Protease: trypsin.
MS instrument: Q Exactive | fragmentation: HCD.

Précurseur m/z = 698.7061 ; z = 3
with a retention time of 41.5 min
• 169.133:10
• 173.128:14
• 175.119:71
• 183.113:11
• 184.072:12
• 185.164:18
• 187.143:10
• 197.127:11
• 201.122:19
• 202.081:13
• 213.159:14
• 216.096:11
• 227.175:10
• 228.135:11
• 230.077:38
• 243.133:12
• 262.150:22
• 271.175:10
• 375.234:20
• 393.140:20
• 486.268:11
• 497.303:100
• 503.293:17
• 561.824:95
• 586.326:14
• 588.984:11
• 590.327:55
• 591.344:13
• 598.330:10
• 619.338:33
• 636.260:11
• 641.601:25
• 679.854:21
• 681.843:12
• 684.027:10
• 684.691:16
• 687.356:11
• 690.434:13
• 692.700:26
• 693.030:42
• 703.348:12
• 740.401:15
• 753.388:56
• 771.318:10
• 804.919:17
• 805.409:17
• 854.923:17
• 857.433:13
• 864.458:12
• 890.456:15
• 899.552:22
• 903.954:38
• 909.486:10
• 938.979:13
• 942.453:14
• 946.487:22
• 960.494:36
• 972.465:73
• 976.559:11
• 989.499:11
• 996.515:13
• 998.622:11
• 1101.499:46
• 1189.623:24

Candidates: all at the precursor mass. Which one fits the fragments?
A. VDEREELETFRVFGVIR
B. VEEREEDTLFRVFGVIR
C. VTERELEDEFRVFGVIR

Answer: C
Tally of matched b and y ions: 6 for A, 6 for B and 14 for C.

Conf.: 99%
Matched peaks:
173.128 → a2
175.119 → y1
183.113 → b2-H2O
185.164 → VI-CO internal
201.122 → b2
213.159 → VI internal
243.133 → EL internal
271.175 → y2-NH3
486.268 → b4
497.303 → y8 2+
561.824 → y9 2+
588.984 → y14 3+
619.338 → y10 2+
690.434 → y6
692.700 → parent-H2O 3+
693.030 → parent-NH3 3+
740.401 → y12 2+
804.919 → y13 2+
857.433 → b7
903.954 → b15 2+
938.979 → y15-NH3 2+
960.494 → b16 2+
972.465 → b8
976.559 → y8-NH3
989.499 → y16-NH3 2+
1101.499 → b9